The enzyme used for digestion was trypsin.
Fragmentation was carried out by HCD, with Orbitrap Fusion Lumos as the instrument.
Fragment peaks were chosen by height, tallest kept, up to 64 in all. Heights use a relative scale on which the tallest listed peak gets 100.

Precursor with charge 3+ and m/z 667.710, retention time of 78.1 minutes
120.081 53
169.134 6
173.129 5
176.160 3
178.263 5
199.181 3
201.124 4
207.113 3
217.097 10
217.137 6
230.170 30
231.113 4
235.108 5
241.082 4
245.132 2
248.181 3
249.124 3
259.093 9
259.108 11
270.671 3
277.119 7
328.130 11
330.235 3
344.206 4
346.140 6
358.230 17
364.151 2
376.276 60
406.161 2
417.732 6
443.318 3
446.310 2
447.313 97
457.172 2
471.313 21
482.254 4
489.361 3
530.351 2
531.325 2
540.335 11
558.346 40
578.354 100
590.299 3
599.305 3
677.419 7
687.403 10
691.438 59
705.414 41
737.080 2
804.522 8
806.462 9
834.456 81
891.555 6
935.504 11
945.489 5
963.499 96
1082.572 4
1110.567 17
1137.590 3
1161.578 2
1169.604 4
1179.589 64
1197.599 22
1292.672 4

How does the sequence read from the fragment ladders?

Precursor m/z = 667.710, charge = 3+, neutral mass = 2000.108 Da.

Starting from water plus a proton (19.018), the y series reads from the C-terminus:
y1 376.276: +357.258 = K(+229.16)
y2 447.313: +71.037 = A
y3 578.354: +131.041 = M
y4 691.438: +113.084 = L/I
y5 804.522: +113.084 = L/I
y6 891.555: +87.033 = S
Intact peptide (MH+) less the final y ion: 1109.56 = a gap that this step does not resolve

b ladder from the N-terminus, baseline proton = 1.007:
b1 358.230: +357.223 = Q with the terminal +229.16
b2 471.313: +113.083 = L/I
b3 558.346: +87.033 = S
b4 705.414: +147.068 = F
b5 834.456: +129.042 = E
b6 963.499: +129.043 = E
b7 1110.567: +147.068 = F
b8 1197.599: +87.032 = S

The match is the peptide (tmt)-QLSFEEFSILMAK(tmt). Its calculated mass is 2000.106 Da. The mass differences alone cannot distinguish L from I.

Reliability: 99%
Peak labels: y3 = 578.354, y2 = 447.313, b6 = 963.499, b5 = 834.456, b8-H2O = 1179.589, y1 = 376.276, y4 = 691.438, imm. F = 120.081, b4 = 705.414, b3 = 558.346, intact tag = 230.170, b8 = 1197.599, b2 = 471.313, b1 = 358.230, b7 = 1110.567, int FE-H2O = 259.108, b3-H2O = 540.335, a6 = 935.504, b4-H2O = 687.403, int SF-H2O = 217.097, a5 = 806.462, int EE = 259.093, y5 = 804.522, int FE = 277.119, a4 = 677.419, y6 = 891.555, int LM-CO = 217.137, int SFE-H2O = 346.140, int SF = 235.108, int LS-CO = 173.129, b6-H2O = 945.489, a8 = 1169.604, a7 = 1082.572, int EE-H2O = 241.082, b9-H2O = 1292.672, int LS = 201.124, a1 = 330.235, a2 = 443.318, int FE-CO = 249.124, int SF-CO = 207.113, int FEE = 406.161, int LM = 245.132, int SFE = 364.151, a3 = 530.351